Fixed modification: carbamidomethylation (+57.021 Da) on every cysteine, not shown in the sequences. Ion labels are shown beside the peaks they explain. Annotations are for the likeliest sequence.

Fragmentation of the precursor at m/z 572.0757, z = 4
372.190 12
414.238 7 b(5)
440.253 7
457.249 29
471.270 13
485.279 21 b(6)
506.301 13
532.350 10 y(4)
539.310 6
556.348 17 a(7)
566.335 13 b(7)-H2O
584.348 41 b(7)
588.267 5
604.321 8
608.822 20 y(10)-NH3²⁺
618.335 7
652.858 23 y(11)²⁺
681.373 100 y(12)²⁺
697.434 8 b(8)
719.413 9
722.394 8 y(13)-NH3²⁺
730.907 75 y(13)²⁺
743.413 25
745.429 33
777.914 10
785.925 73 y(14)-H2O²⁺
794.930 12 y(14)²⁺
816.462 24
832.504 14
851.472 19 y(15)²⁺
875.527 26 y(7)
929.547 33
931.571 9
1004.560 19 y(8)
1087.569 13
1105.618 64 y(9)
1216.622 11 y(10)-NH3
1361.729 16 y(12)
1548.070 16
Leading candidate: LSGGVAVIQVGAQTETELKEKK
How sure: 0.99
Modifications: none
Molecular formula: C99H173N27O34
Matched intensity: 67%
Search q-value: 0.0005
Observed mass: 2284.274 Da
Order not shown by the fragments: L1-V5, A12-Q13, T16-L18, K19-K22

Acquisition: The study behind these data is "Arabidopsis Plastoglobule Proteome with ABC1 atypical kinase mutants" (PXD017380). Taxon: Arabidopsis thaliana. Conditions of this sample: strain: Col-0; time: 2.5 weeks growth; medium: soil, 16 hour photoperiod. The proteins were cleaved with trypsin. The spectra were recorded on Q Exactive.